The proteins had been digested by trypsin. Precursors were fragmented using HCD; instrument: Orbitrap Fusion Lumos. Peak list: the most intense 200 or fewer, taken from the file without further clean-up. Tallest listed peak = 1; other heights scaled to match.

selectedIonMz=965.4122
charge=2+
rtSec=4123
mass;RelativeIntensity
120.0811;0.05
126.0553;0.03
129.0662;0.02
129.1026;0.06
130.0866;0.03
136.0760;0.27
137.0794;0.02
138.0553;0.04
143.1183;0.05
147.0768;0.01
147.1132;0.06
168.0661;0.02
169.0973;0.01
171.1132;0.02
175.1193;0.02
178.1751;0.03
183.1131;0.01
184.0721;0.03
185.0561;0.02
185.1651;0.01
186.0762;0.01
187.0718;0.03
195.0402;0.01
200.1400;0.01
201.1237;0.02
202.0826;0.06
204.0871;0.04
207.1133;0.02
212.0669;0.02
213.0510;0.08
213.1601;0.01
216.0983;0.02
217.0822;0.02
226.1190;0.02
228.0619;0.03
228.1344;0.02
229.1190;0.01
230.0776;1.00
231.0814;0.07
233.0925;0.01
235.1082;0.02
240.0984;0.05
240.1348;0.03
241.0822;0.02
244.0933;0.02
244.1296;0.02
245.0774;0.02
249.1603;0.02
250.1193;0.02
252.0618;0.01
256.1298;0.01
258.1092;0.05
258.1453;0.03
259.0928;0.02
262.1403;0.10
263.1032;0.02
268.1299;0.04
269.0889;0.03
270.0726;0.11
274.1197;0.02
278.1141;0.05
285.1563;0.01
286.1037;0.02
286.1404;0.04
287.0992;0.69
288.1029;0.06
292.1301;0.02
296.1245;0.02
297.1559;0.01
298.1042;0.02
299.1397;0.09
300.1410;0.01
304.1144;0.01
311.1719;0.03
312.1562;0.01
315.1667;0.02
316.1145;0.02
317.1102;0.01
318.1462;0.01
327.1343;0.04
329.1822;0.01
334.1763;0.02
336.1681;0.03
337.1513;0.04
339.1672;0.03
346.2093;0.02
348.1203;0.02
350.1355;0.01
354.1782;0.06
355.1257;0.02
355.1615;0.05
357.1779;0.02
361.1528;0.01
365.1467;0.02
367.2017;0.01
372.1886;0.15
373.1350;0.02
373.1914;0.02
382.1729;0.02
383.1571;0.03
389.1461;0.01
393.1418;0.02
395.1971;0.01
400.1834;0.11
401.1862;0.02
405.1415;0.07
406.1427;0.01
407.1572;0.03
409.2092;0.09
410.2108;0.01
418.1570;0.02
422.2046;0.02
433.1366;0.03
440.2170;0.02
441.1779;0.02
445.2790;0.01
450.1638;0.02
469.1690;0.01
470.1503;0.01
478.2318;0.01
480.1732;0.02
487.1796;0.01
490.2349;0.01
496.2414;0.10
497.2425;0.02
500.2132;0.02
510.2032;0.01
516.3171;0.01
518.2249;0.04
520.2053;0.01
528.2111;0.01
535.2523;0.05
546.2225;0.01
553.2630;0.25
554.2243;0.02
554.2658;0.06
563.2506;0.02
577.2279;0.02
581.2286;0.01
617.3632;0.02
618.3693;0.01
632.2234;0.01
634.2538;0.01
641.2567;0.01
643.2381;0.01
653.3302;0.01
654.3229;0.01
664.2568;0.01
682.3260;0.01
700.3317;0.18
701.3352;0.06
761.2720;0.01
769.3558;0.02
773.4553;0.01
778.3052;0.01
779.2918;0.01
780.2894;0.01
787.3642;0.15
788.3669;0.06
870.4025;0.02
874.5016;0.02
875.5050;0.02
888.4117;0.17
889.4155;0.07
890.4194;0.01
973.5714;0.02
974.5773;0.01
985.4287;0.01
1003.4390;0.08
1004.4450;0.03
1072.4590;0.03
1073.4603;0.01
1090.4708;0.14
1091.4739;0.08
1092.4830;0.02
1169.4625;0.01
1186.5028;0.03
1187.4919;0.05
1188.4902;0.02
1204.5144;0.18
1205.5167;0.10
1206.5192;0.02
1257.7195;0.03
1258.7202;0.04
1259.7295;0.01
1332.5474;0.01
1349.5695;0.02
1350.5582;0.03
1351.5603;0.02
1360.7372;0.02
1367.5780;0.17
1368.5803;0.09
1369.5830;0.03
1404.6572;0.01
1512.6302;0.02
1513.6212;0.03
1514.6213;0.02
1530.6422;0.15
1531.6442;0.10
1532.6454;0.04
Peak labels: y1 +K at 147.1132, y2 +D at 262.1403, y3 +F at 409.2092, y4 +S at 496.2414, y5 +G at 553.2630, y6 +F at 700.3317, y7 +S at 787.3642, y8 +T at 888.4117, y9 +D at 1003.4390, y10 +S at 1090.4708, y11 +N at 1204.5144, y12 +Y at 1367.5780, y13 +Y at 1530.6422, b2 +ND at 230.0776, b3 +G at 287.0992, b4 +I at 400.1834, b5 +Y at 563.2506, y1-H2O at 129.1026, y1-NH3 at 130.0866, y2-H2O at 244.1296, y4-H2O at 478.2318, y5-H2O at 535.2523, y6-H2O at 682.3260, y7-H2O at 769.3558, y8-H2O at 870.4025, y9-H2O at 985.4287, y10-H2O at 1072.4590, y11-H2O at 1186.5028, y11-NH3 at 1187.4919, y12-H2O at 1349.5695, y12-NH3 at 1350.5582, y13-H2O at 1512.6302, y13-NH3 at 1513.6212, b2-H2O at 212.0669, b2-NH3 at 213.0510, b3-H2O at 269.0889, b3-NH3 at 270.0726, b4-H2O at 382.1729, b4-NH3 at 383.1571, b5-NH3 at 546.2225, a2 at 202.0826, a4 at 372.1886, int(GI-CO) at 143.1183, int(GI) at 171.1132, int(SF-CO) at 207.1133, int(DT) at 217.0822, int(SF) at 235.1082, int(YN-CO) at 250.1193, int(FD) at 263.1032, int(SFG-H2O) at 274.1197, int(YN) at 278.1141, int(SDT-H2O) at 286.1037, int(DGI) at 286.1404, int(SFG) at 292.1301, int(YY-CO) at 299.1397, int(SDT) at 304.1144, int(NSD) at 317.1102, int(YY) at 327.1343, int(GIY) at 334.1763, int(SFD) at 350.1355, int(YNS) at 365.1467, int(GSFD) at 407.1572, int(NSDT) at 418.1570, int(IYY) at 440.2170, int(YYN) at 441.1779, int(YNSD) at 480.1732, int(GIYY) at 497.2425, int(YYNS) at 528.2111, int(IYYN) at 554.2658, imm(F) at 120.0811, imm(Y) at 136.0760, imm(Y) M+1 at 137.0794, b2 M+1 at 231.0814, b3 M+1 at 288.1029, int(YY-CO) M+1 at 300.1410, a4 M+1 at 373.1914, b4 M+1 at 401.1862, y3 M+1 at 410.2108, y6 M+1 at 701.3352, y7 M+1 at 788.3669, y8 M+1 at 889.4155, y8 M+2 at 890.4194, y9 M+1 at 1004.4450, y10-H2O M+1 at 1073.4603, y10 M+1 at 1091.4739, y10 M+2 at 1092.4830, y11-NH3 M+1 at 1188.4902, y11 M+1 at 1205.5167, y11 M+2 at 1206.5192, y12-NH3 M+1 at 1351.5603, y12 M+1 at 1368.5803, y12 M+2 at 1369.5830, y13-NH3 M+1 at 1514.6213, y13 M+1 at 1531.6442, y13 M+2 at 1532.6454
First choice: NDGIYYNSDTSFGSFDK (confidence 99%)
Theoretical neutral mass: 1928.8065 Da
Precursor error: +1.8 ppm
Intensity explained: 76%
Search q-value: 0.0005
Precursor neutral mass: 1928.810 Da
Cleavage: one end was not made by the enzyme